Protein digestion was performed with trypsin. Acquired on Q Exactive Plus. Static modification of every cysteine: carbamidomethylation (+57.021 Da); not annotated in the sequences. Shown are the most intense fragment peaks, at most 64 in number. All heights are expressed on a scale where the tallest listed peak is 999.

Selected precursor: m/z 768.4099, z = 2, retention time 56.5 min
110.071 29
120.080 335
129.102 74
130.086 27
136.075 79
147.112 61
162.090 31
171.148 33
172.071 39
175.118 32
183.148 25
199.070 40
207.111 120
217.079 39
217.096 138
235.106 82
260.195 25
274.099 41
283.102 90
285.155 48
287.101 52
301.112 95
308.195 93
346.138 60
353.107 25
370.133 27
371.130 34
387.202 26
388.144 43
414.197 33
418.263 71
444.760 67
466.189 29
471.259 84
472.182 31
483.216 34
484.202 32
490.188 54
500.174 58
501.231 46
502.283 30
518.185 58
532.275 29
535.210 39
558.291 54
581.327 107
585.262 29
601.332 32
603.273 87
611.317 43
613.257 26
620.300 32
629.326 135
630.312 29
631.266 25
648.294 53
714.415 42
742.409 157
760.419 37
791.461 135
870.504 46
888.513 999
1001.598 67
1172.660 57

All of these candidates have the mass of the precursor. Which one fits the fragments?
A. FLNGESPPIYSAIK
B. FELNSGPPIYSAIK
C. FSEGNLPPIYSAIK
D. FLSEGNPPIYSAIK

Answer: C, FSEGNLPPIYSAIK. Match counts for b and y ions: 8 for A, 8 for B, 12 for C and 8 for D.

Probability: 99%
Ion assignments: y8 (888.513) | imm F (120.080) | b2-H2O (217.096) | int. PPIYSA (629.326) | y7 (791.461) | a2 (207.111) | y5 (581.327) | int. EGN (301.112) | int. LPP (308.195) | int. EGN-H2O (283.102) | int. PPIY (471.259) | b2 (235.106) | imm Y (136.075) | y1-H2O (129.102) | y4 (418.263) | y9 (1001.598) | y8++ (444.760) | y1 (147.112) | b3-H2O (346.138) | b5-NH3 (518.185) | y11 (1172.660) | int. PPIYS (558.291) | b6 (648.294) | int. GNL (285.155) | y8-H2O (870.504) | int. SEGN (388.144) | int. SEG (274.099) | int. SE-H2O (199.070) | b5 (535.210) | int. SE (217.079) | int. GN (172.071) | int. EGNL (414.197) | a6 (620.300) | int. PIYSA (532.275) | y1-NH3 (130.086) | b6-NH3 (631.266) | y2 (260.195)